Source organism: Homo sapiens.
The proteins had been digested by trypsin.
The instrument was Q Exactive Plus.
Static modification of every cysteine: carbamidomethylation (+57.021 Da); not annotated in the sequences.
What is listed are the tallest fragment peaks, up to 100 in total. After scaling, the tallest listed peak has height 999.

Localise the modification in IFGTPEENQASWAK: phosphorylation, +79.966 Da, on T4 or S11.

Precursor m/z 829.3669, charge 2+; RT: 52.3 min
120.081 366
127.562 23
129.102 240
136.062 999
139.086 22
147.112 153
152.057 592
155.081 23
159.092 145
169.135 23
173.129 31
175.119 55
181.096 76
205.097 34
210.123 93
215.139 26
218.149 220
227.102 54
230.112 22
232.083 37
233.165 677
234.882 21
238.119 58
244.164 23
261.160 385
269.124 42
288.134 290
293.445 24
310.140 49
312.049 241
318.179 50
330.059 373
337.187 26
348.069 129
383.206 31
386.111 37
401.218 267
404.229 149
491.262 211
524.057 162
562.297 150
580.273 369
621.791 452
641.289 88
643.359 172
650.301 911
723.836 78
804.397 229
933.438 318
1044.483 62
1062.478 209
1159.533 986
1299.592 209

The peptide is IFGT[+79.9663]PEENQASWAK, with the modification on T4. y10^2 at 580.273, y8 at 933.438 and y10 at 1159.533 can be matched with the modification on T4, but not with it on S11.

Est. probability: 99%
Matched peaks: immonium F at 120.081, y1-H2O at 129.102, y1 at 147.112, immonium W at 159.092, internal FG at 205.097, y2 at 218.149, internal PE at 227.102, a2 at 233.165, b2 at 261.160, b3 at 318.179, internal FGT[+79.9663] at 386.111, b4-H3PO4 at 401.218, y3 at 404.229, y4 at 491.262, y5 at 562.297, y10^2 at 580.273, y11-H3PO4^2 at 621.791, y12-H3PO4^2 at 650.301, y13-H3PO4^2 at 723.836, y7 at 804.397, y8 at 933.438, y9-H2O at 1044.483, y9 at 1062.478, y10 at 1159.533, y12-H3PO4 at 1299.592